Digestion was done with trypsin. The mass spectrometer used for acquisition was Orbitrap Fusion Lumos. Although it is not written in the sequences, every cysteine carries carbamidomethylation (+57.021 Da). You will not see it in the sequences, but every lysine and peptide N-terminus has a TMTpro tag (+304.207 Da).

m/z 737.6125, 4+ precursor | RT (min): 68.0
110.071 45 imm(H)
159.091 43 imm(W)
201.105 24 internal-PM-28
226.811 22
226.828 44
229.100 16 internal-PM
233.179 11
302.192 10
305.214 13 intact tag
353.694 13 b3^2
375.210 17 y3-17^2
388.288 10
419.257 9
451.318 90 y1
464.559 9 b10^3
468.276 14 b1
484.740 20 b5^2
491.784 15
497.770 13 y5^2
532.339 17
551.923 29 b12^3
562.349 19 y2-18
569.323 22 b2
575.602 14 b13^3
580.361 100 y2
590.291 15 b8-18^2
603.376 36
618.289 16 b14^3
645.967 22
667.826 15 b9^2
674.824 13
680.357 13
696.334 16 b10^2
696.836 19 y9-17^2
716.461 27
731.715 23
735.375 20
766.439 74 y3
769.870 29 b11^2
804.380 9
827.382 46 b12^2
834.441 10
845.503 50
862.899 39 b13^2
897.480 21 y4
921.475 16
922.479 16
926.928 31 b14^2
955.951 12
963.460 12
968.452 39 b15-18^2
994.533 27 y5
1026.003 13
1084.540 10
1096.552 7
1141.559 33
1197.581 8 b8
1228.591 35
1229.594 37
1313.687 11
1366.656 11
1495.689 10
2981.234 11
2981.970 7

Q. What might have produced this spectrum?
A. YTHFDAGTHGFN(+0.98)AQTPMWEK, near certain

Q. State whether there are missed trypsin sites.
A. Missed sites: 0.

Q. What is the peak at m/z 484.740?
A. m/z: 484.740 | Ion: b5^2 | Description: the first 5 residues (YTHFD), charge 2+

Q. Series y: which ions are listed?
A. y1, y2, y3, y4 and y5.

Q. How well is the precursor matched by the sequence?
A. The m/z calculates to 737.6137, so the error is -1.6 ppm.